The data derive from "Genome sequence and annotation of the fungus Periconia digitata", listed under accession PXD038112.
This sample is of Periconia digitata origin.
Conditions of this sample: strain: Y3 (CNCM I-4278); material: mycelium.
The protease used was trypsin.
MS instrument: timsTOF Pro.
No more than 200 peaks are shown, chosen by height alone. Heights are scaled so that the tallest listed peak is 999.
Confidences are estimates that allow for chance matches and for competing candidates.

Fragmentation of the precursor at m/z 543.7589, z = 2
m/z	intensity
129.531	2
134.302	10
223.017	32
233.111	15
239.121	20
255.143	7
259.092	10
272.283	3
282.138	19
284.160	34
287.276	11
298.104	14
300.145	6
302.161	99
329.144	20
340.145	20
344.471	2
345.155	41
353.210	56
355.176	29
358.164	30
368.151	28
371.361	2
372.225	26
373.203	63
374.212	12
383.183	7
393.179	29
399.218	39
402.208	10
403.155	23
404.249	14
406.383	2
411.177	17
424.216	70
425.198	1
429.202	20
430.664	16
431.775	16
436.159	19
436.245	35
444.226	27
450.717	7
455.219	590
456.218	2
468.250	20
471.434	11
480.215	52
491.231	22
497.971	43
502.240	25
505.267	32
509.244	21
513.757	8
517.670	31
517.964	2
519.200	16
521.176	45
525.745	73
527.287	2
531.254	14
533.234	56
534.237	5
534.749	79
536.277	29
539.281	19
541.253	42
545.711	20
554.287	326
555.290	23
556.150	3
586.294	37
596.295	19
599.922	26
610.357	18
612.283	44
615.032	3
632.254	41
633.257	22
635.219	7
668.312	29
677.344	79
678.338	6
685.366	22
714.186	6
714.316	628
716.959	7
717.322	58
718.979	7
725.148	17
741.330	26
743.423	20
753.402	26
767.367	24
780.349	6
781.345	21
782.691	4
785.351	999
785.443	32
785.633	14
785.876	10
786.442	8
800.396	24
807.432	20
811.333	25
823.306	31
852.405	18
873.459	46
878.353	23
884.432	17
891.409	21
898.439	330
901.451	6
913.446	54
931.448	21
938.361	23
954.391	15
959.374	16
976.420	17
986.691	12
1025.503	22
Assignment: STLAC(+57.02)VPTTH - firm
Modifications: carbamidomethylation on C5
Formula: C45H75N13O16S
Intensity explained: 60%
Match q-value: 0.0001
Order not shown by the fragments: S1-T2
What each peak is: 284.160 (b3-H2O), 345.155 (int LAC(+57.02)), 358.164 (y3), 373.203 (b4), 393.179 (y7++), 399.218 (int VPTT), 444.226 (int LAC(+57.02)V), 455.219 (y4), 456.218 (y4 isotope), 533.234 (b5), 534.237 (b5 isotope), 534.749 (prec-H2O++), 536.277 (y5-H2O), 554.287 (y5), 555.290 (y5 isotope), 714.316 (y6), 785.351 (y7), 898.439 (y8), 931.448 (b9)